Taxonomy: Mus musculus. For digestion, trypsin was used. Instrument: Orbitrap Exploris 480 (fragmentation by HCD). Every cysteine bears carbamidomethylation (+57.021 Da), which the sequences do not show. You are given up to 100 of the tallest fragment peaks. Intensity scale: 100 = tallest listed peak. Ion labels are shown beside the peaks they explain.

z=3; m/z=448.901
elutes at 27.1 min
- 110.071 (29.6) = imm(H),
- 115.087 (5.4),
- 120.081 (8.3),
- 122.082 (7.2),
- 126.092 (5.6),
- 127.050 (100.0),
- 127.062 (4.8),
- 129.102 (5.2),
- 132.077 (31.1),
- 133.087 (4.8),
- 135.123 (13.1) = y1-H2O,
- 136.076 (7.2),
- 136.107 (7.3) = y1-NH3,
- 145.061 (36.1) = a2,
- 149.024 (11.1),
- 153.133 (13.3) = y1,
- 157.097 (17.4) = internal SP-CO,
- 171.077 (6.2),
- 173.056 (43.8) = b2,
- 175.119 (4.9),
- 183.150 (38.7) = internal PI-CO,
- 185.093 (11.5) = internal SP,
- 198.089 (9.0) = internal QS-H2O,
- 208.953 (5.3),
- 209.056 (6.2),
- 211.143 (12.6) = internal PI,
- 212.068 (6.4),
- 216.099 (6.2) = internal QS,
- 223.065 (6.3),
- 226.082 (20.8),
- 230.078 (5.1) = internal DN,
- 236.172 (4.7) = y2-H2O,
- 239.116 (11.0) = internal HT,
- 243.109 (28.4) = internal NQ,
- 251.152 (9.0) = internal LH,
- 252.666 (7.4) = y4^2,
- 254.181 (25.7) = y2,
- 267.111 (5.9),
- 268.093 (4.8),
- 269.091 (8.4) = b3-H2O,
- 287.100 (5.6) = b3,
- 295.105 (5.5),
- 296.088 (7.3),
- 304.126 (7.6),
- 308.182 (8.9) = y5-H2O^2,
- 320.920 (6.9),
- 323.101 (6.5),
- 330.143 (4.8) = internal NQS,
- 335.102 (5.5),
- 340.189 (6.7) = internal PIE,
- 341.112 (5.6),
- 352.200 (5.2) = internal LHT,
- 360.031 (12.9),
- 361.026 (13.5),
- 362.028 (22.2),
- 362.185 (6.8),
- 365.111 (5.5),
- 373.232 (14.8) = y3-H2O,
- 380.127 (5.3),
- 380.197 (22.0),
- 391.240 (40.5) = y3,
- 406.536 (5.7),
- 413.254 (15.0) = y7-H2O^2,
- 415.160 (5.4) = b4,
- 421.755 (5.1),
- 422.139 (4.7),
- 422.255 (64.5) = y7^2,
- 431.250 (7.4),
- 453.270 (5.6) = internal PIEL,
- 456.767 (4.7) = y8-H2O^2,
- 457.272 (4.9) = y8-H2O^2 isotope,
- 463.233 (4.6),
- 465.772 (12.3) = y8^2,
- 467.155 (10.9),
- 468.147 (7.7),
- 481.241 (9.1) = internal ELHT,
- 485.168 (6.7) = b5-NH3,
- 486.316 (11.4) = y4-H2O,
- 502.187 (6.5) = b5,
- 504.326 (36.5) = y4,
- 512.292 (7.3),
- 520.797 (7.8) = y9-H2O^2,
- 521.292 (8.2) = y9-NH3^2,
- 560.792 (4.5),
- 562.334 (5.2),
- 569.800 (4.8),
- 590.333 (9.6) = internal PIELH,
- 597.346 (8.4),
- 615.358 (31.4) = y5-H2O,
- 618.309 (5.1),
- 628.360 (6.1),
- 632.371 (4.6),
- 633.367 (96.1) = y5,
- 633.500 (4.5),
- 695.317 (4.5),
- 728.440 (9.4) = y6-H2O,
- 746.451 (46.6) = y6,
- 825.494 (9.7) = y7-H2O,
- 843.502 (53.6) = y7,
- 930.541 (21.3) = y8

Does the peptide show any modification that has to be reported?
Yes: a heavy SILAC label on K12.

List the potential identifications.
1. GDNQSPIELHTK(+6), very strong, 99%

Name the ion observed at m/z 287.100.
The ion b3 gives the peak at m/z 287.100; it corresponds to the first 3 residues (GDN), charge 1+.

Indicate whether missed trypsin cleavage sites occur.
Count: 0.